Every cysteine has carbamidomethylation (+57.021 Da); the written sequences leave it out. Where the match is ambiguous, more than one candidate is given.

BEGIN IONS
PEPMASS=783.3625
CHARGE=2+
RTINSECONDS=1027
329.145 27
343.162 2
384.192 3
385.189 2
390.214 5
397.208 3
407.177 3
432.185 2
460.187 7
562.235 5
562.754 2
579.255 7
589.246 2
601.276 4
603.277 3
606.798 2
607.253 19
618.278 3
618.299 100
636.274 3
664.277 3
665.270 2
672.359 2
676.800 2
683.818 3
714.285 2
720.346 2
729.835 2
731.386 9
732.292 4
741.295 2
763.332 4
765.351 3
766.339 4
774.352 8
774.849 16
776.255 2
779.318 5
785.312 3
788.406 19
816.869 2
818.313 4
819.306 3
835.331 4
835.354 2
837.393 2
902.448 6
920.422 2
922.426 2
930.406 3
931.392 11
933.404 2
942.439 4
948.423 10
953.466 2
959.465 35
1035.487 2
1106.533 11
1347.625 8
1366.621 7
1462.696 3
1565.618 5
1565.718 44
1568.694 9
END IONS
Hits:
1. AEQMFGNGLPMNTR	confident, 99%
Modifications: none | Molecular formula: C65H104N20O21S2 | Calculated monoisotopic mass: 1564.7126 Da | Precursor error: -1.4 ppm | Share of listed intensity explained: 75% | Protein: Phosphate acetyltransferase (Amuc_1428, B2UKX7) | Protein's organism: Akkermansia muciniphila | Observed mass: 1564.710 Da | Stretches of unproven order: A1-Q3, P10-M11, N12-R14
Fragment ions: 329.145 [b3] | 390.214 [y3] | 460.187 [b4] | 579.255 [a5] | 589.246 [b5-H2O] | 601.276 [y5-NH3] | 607.253 [b5] | 618.299 [y5] | 664.277 [b6] | 731.386 [y6] | 774.352 [parent-H2O++] | 774.849 [parent-NH3++] | 788.406 [y7] | 818.313 [b8-NH3] | 835.331 [b8] | 902.448 [y8] | 920.422 [a9] | 930.406 [b9-H2O] | 931.392 [b9-NH3] | 942.439 [y9-NH3] | 948.423 [b9] | 959.465 [y9] | 1106.533 [y10] | 1347.625 [y12-H2O] | 1565.718 [parent]

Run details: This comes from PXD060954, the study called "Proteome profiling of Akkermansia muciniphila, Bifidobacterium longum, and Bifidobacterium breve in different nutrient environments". Sample origin: Akkermansia muciniphila ATCC BAA-835. The study asks how glycans shape growth and protein expression of Akkermansia muciniphila, Bifidobacterium breve and Bifidobacterium longum in monoculture and pairwise co-culture. Cultures were grown anaerobically for 24 h in BHI base medium alone or with glucose + N-acetylglucosamine, mucin or arabinoxylan, with three biological replicates each, and analysed by label-free proteomics. Experimental condition: strain: ATCC BAA-835; treatment: monoculture; medium: BHI base medium; material: cell pellet; time: 24 h. Digestion protease: trypsin. The spectra were recorded on timsTOF Pro.